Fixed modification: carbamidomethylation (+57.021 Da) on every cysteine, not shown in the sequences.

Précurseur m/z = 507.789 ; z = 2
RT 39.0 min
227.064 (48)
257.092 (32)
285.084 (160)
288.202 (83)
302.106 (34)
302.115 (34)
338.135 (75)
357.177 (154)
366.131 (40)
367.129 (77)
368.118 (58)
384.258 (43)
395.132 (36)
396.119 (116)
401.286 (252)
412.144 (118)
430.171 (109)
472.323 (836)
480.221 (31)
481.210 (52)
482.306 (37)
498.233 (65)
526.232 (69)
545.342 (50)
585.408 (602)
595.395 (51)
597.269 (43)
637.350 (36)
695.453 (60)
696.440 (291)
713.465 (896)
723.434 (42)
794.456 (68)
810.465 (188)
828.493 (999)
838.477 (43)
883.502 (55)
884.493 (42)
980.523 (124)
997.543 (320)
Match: WDQLALLR [very high, 99%]
Modified residues: none | Matched intensity: 68% | Bonds covered: 6 of 7 | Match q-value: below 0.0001 | Protein's organism: Caulobacter vibrioides | Residues the ladder does not order: L7-R8
Labelled peaks: 288.20 is y(2) | 302.12 is b(2) | 357.18 is internal DQL | 384.26 is y(3)-NH3 | 401.29 is y(3) | 430.17 is b(3) | 472.32 is y(4) | 526.23 is b(4)-NH3 | 585.41 is y(5) | 597.27 is b(5)-NH3 | 696.44 is y(6)-NH3 | 713.47 is y(6) | 828.49 is y(7)

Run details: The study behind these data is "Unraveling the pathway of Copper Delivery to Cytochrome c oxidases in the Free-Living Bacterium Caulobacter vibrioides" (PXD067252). The biological source of the sample is Caulobacter vibrioides NA1000. The sample: strain: NA1000; material: whole cells. Proteolysis: trypsin. The data come from timsTOF Pro.